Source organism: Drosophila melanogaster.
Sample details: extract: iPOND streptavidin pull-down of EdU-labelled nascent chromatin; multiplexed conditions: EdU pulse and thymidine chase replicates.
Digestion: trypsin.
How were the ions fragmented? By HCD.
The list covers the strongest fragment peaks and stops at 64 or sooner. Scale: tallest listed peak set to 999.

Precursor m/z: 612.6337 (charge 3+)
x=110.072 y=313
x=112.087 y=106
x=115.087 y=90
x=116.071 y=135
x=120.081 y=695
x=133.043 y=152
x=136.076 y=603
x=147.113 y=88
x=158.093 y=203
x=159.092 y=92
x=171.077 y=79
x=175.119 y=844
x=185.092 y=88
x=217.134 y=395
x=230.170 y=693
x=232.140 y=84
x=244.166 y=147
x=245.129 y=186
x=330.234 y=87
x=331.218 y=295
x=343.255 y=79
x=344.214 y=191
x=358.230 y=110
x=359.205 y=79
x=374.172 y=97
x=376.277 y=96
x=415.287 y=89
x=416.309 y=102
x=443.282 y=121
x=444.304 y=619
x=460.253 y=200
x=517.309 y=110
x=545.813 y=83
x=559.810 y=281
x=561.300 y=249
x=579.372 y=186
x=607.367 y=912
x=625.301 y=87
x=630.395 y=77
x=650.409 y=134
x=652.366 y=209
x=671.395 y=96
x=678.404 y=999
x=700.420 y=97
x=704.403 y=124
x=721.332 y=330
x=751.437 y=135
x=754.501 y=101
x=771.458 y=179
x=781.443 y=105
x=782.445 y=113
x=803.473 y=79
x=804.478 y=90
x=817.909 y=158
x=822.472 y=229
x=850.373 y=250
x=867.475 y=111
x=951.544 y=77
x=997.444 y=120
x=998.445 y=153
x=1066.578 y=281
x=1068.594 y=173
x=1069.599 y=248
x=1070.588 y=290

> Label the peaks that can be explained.
y1 +R (175.119) | y5 (625.301) | b1 +[TMT6plex]-T (331.218) | b2 +L (444.304) | b3 +Y (607.367) | b4 +A (678.404) | y1-NH3 (158.093) | y3-CH4SO (359.205) | y4-CH4SO (460.253) | y5-CH4SO (561.300) | y6-CH4SO (721.332) | y7-CH4SO (850.373) | y8-CH4SO (997.444) | a2 (416.309) | a3 (579.372) | a4 (650.409) | int. PFE (374.172) | Imm-R-NH3 (112.087) | Imm-F (120.081) | Imm-C(cam) (133.043) | Imm-Y (136.076) | intact tag (230.170)

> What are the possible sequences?
[TMT6plex]-TLYAPFEC[Carbamidomethyl]TTTM[Oxidation]R
Assignment confidence: 98%

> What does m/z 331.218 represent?
The ion observed at m/z 331.218 is b1. It represents the first residue (T), charge 1+.

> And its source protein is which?
Pyruvate carboxylase (Pcb, Q0E9E2), residues 862 to 874 (not unique: other genes encoding it, 1).

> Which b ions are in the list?
b1, b2, b3 and b4.